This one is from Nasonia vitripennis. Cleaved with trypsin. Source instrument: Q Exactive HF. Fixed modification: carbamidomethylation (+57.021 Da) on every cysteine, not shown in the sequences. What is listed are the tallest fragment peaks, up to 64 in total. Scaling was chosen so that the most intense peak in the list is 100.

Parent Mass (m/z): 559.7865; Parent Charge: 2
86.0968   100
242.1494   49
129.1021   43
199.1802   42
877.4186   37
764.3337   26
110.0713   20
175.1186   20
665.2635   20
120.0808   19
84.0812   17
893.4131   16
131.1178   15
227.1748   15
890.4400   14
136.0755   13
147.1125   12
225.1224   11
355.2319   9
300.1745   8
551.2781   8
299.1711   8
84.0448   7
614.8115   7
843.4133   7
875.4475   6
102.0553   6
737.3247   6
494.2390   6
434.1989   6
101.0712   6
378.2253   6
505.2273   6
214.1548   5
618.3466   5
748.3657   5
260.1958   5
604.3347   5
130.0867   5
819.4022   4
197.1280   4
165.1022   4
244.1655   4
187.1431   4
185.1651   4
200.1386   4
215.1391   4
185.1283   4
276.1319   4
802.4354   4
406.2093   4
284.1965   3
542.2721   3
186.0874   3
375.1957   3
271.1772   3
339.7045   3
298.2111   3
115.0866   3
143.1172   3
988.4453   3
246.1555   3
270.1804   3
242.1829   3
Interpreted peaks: y1 175.1186; y4 434.1989; y6 665.2635; y7 764.3337; y8 877.4186; b2 242.1494; b3 355.2319; y9-NH3 988.4453; y9-H2O^2+ 494.2390; b2-NH3 225.1224; a2 214.1548; imm. Q-NH3 84.0448; imm. L/I 86.0968; imm. Q 101.0712
ID: IQIVCAGSDR [very high, 99%]
Mods: only the fixed ones; Precursor mass error: +3.1 ppm; Intensity explained: 43%; Cleavages seen: 5 of 9; Protein's organism: Nasonia vitripennis